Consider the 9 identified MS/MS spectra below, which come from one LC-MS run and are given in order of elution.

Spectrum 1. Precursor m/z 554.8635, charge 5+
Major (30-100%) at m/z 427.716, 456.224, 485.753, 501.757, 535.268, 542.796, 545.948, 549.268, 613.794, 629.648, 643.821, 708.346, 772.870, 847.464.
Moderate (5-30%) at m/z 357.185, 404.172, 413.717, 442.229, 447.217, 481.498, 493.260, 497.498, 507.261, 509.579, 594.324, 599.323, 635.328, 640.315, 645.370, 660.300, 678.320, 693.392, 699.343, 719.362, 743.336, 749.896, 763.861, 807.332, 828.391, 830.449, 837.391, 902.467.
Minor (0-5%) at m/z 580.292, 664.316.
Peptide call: RRPGGGSGEGWEEESTNHPYHFRK [fairly confident]
Mods: none; Elemental formula: C119H172N40O38; Calculated mass: 2769.2756 Da; Bond coverage: 7 of 23; Observed mass: 2769.281 Da
Matched peaks: {"456.224": "b10++", "549.268": "b11++", "772.870": "y12++", "847.464": "y6", "708.346": "y11++", "613.794": "b12++", "643.821": "y10++", "427.716": "b9++", "828.391": "y13-H2O++", "837.391": "y13++", "763.861": "y12-H2O++", "699.343": "y11-H2O++", "678.320": "b13++", "447.217": "b10-H2O++"}

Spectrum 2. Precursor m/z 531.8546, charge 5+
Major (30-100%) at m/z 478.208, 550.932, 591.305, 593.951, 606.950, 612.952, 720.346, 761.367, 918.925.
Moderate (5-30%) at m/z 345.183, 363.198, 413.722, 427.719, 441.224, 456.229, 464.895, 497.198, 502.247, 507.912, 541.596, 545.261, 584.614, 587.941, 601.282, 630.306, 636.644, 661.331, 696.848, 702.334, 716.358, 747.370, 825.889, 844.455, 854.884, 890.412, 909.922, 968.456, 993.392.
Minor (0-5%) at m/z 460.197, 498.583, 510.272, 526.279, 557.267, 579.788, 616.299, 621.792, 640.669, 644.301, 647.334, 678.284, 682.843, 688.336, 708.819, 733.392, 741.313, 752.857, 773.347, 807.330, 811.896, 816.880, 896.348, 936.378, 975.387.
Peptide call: KGGLSTGDKPGGEHAEEEGVEIDESK [fairly confident]
Mods: none; Elemental formula: C109H175N31O46; Calculated mass: 2654.2307 Da; Bond coverage: 11 of 25; Observed mass: 2654.237 Da
Matched peaks: {"612.952": "b19+++", "918.925": "b19++", "720.346": "y6", "478.208": "y4", "550.932": "b17+++", "591.305": "y5", "593.951": "b18+++", "761.367": "b16++", "702.334": "y6-H2O", "825.889": "b17++", "507.912": "b16+++", "716.358": "b8", "696.848": "b15++", "661.331": "b14++", "909.922": "b19-H2O++", "844.455": "b9", "968.456": "b20++", "345.183": "y3-H2O", "890.412": "b18++", "441.224": "b14+++", "413.722": "b9-H2O++", "464.895": "b15+++", "816.880": "b17-H2O++", "460.197": "y4-H2O", "688.336": "b15-NH3++", "752.857": "b16-NH3++"}

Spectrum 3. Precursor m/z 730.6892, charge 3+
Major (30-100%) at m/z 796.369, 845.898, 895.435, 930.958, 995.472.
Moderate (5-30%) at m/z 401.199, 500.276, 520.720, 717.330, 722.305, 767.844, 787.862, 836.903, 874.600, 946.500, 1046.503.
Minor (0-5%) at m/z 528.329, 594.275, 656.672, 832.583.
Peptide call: VTEAVVGSGEEADKARDDVDK [fairly confident]
Mods: none; Elemental formula: C89H148N26O38; Calculated mass: 2189.0448 Da; Bond coverage: 7 of 20; Observed mass: 2189.046 Da
Matched peaks: {"845.898": "y16++", "796.369": "y15++", "995.472": "y19++", "895.435": "y17++", "930.958": "y18++", "401.199": "b4", "767.844": "y14++", "500.276": "b5", "946.500": "y8", "787.862": "y15-NH3++", "836.903": "y16-H2O++"}

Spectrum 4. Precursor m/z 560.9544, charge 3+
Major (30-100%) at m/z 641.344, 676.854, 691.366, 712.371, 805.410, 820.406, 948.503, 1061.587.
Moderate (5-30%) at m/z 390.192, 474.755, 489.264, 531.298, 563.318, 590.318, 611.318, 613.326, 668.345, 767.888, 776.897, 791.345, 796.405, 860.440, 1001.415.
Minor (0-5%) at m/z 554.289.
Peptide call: AGEAAGYIKETTVEGGK [confident]
Mods: none; Elemental formula: C72H117N19O27; Calculated mass: 1679.8366 Da; Bond coverage: 12 of 16; Observed mass: 1679.841 Da
Matched peaks: {"676.854": "y13++", "805.410": "y16++", "712.371": "y14++", "948.503": "y9", "641.344": "y12++", "820.406": "y8", "1061.587": "y10", "691.366": "y7", "776.897": "y15++", "474.755": "y9++", "590.318": "y6", "390.192": "y4", "489.264": "y5", "531.298": "y10++", "767.888": "y15-H2O++", "796.405": "y16-H2O++", "668.345": "y13-NH3++"}

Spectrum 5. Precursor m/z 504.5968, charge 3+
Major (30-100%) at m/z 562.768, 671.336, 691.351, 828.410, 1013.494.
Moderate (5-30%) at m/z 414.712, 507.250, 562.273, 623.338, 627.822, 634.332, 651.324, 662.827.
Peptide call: AVSLQGQHGPFQSR [fairly confident]
Mods: none; Elemental formula: C65H102N22O20; Calculated mass: 1510.7641 Da; Bond coverage: 6 of 13; Observed mass: 1510.769 Da
Matched peaks: {"671.336": "y12++", "691.351": "y6", "828.410": "y7", "1013.494": "y9", "562.768": "y10-NH3++", "634.332": "y5", "562.273": "y10-H2O++", "507.250": "y9++", "662.827": "y12-NH3++", "414.712": "y7++", "627.822": "y11++"}

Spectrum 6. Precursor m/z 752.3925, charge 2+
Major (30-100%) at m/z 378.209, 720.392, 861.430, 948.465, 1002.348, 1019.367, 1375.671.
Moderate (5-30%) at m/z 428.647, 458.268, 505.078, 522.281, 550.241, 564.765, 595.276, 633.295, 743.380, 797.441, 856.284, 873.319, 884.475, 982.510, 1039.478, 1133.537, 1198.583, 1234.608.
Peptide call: KLENASPLEIM(+15.99)DK [fairly confident]
Mods: oxidation on M11; Elemental formula: C64H110N16O23S; Calculated mass: 1502.7650 Da; Bond coverage: 5 of 12; Observed mass: 1502.770 Da
Matched peaks: {"948.465": "y8", "1375.671": "y12", "861.430": "y7", "982.510": "b9", "1198.583": "y11-CH4SO", "1133.537": "y10", "743.380": "parent-H2O++", "633.295": "y5-H2O"}

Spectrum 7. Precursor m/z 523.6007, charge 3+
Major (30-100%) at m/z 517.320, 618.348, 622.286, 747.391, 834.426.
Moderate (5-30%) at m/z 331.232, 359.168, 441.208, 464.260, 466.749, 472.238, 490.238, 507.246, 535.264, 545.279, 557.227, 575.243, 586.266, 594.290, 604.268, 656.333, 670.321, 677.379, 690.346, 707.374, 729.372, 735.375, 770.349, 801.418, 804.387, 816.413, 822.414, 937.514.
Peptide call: DKAGSYLSETGEAIK [fairly confident]
Mods: none; Elemental formula: C67H109N17O26; Calculated mass: 1567.7730 Da; Bond coverage: 5 of 14; Observed mass: 1567.780 Da
Matched peaks: {"834.426": "y8", "622.286": "b6", "618.348": "y6", "747.391": "y7", "816.413": "y8-H2O", "604.268": "b6-H2O", "735.375": "b7", "331.232": "y3", "729.372": "y7-H2O", "594.290": "a6", "441.208": "b5-H2O", "822.414": "b8", "804.387": "b8-H2O", "707.374": "a7"}

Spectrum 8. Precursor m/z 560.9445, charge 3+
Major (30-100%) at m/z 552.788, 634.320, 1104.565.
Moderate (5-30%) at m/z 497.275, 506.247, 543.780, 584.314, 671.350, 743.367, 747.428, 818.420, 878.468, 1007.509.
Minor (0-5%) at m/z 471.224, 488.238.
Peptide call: DGQLYPEMIKETEK [fairly confident]
Mods: none; Elemental formula: C73H117N17O26S; Calculated mass: 1679.8076 Da; Bond coverage: 6 of 13; Taxon: Arabidopsis thaliana; Observed mass: 1679.812 Da
Matched peaks: {"552.788": "y9++", "1104.565": "y9", "634.320": "y10++", "878.468": "y7", "1007.509": "y8", "747.428": "y6", "543.780": "y9-H2O++", "506.247": "y4", "488.238": "y4-H2O"}

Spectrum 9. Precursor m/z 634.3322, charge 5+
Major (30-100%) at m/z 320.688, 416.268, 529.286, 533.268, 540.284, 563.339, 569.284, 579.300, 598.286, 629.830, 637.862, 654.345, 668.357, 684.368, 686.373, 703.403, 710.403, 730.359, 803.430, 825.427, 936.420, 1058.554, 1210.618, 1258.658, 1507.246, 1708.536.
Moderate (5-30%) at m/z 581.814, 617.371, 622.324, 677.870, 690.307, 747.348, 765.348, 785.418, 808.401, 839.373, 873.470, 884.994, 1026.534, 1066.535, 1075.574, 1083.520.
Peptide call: TDKIKDEDIVTLVDQFPGQSIDFFGALR [fairly confident]
Mods: none; Elemental formula: C143H223N35O46; Calculated mass: 3166.6186 Da; Bond coverage: 11 of 27; Observed mass: 3166.625 Da
Matched peaks: {"825.427": "y7", "416.268": "y4", "710.403": "y6", "1210.618": "y11", "1258.658": "b11", "563.339": "y5", "654.345": "y12++", "686.373": "b12++", "684.368": "b6-NH3", "529.286": "b14+++", "579.300": "b10++", "598.286": "internal-PGQSID", "629.830": "b11++", "1058.554": "b9", "808.401": "y7-NH3", "677.870": "b12-NH3++"}

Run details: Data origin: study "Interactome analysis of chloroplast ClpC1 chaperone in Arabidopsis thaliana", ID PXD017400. The sample derives from Arabidopsis thaliana. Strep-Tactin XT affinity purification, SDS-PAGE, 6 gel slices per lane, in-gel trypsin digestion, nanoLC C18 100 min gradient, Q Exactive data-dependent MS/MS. Experimental condition: material: rosette leaf, StrepTactin affinity eluate. Protease used: trypsin. The mass spectrometer used for acquisition was Q Exactive.